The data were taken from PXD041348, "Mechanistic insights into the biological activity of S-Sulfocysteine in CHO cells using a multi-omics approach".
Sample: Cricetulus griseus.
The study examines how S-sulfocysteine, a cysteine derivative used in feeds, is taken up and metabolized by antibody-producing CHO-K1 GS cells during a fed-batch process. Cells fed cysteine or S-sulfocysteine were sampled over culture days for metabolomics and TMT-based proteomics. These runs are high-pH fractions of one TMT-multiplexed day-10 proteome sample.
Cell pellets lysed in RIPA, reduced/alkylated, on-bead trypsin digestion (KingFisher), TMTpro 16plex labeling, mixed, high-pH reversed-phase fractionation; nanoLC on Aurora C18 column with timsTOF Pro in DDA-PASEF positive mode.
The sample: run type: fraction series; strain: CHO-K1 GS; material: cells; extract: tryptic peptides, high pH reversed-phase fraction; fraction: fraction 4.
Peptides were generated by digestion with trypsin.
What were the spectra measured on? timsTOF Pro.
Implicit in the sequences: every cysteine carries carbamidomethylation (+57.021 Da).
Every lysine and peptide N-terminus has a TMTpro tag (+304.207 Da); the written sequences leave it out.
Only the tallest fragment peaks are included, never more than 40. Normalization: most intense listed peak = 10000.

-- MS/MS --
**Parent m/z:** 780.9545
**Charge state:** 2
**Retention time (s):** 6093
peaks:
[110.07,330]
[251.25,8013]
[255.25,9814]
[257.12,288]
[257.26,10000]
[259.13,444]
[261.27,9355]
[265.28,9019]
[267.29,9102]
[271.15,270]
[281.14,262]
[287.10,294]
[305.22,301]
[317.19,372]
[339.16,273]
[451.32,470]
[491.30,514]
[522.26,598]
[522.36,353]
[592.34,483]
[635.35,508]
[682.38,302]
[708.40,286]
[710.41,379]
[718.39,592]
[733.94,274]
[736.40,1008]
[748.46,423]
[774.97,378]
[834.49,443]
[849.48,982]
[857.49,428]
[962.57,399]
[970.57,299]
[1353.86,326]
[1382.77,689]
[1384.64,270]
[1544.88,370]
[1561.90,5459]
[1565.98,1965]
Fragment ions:
m/z 451.32: y1
m/z 491.30: b1
m/z 592.34: b2
m/z 305.22: whole tag
Hits: {"WTIQYNK": "90%"}
PTMs: only the fixed ones | Formula: C61[13C]14H115N13[15N]4O18 | Mass error: -0.8 ppm | Intensity explained: 2% | Cleavages seen: 3 of 6 | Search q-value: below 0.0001 | Order not shown by the fragments: I3-N6